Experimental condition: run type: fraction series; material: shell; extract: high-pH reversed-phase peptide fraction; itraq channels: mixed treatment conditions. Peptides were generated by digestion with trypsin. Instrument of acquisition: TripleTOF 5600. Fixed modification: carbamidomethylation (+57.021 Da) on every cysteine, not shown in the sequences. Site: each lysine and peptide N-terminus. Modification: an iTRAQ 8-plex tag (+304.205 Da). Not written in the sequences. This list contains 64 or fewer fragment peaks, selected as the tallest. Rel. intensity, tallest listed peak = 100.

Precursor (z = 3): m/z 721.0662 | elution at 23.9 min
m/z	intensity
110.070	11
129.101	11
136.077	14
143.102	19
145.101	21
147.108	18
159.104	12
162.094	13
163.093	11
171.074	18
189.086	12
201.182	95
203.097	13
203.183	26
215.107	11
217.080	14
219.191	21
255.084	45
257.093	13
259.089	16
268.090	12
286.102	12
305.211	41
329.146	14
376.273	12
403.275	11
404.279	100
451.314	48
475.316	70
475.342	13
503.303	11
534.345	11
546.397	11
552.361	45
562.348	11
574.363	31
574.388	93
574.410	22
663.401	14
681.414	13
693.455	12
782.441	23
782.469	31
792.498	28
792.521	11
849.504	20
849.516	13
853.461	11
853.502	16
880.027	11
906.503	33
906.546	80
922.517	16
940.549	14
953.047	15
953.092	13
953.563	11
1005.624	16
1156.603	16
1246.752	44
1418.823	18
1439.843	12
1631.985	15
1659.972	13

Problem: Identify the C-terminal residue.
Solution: It is lysine (K).

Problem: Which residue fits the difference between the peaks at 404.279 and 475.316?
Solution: Observed difference: 71.037. Matching residue: alanine (A). Residue mass: 71.037.

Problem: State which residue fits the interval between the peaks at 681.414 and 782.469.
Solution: The residue mass of threonine (T) is 101.048, which matches the gap of 101.055.

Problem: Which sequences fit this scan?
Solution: VAVFAGGVDTSATETK (prob. 99%)

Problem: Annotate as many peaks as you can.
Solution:
451.314	y1
552.361	y2
681.414	y3
782.469	y4
853.502	y5
1156.603	y8
404.279	b1
475.316	b2
574.388	b3
792.498	b5
849.516	b6
906.546	b7
534.345	y2-H2O
663.401	y3-H2O
922.517	y6-H2O
546.397	a3
189.086	internal TS
217.080	internal DT
329.146	internal GGVD
305.211	intact tag

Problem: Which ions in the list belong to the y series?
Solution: y1, y2, y3, y4, y5 and y8.